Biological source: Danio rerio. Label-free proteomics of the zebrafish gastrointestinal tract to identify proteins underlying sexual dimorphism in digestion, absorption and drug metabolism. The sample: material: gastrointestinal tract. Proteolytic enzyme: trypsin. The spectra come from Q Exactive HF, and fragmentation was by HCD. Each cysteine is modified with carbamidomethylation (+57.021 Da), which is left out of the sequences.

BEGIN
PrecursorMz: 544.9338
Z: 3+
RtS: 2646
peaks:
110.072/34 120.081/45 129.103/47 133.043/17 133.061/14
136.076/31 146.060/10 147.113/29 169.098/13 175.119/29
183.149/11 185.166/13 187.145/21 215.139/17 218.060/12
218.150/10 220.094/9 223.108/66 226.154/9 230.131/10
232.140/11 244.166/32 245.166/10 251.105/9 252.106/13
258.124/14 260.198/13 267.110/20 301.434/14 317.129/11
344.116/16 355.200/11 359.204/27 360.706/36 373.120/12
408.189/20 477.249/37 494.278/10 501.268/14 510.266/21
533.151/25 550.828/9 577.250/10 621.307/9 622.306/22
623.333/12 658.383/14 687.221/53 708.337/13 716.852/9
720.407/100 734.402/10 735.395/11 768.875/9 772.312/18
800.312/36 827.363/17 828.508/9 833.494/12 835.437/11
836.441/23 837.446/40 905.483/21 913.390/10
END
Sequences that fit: {"CPDCPGLLPLHEPK": "99%"}
Chemical formula: C71H113N19O21S2
Calculated monoisotopic mass: 1631.7800 Da
Intensity explained: 42%
Backbone bonds with an ion: 8 of 13
Protein: Alpha-2-HS-glycoprotein 1 precursor (ahsg1, A0A8M1PKY8)
Species: Danio rerio
Neutral mass: 1631.780 Da
Order not shown by the fragments: C1-D3, P5-G6, P9-L10, H11-E12
Fragment ions:
* 720.407 = y6
* 687.221 = b6
* 129.103 = y1-H2O
* 477.249 = internal PLHE
* 360.706 = y6(2+)
* 800.312 = b7
* 110.072 = H immonium
* 244.166 = y2
* 147.113 = y1
* 533.151 = b4
* 510.266 = y4
* 772.312 = a7
* 133.043 = a1
* 373.120 = b3
* 833.494 = y7
* 355.200 = y3-H2O
* 913.390 = b8
* 226.154 = y2-H2O
* 550.828 = y10(2+)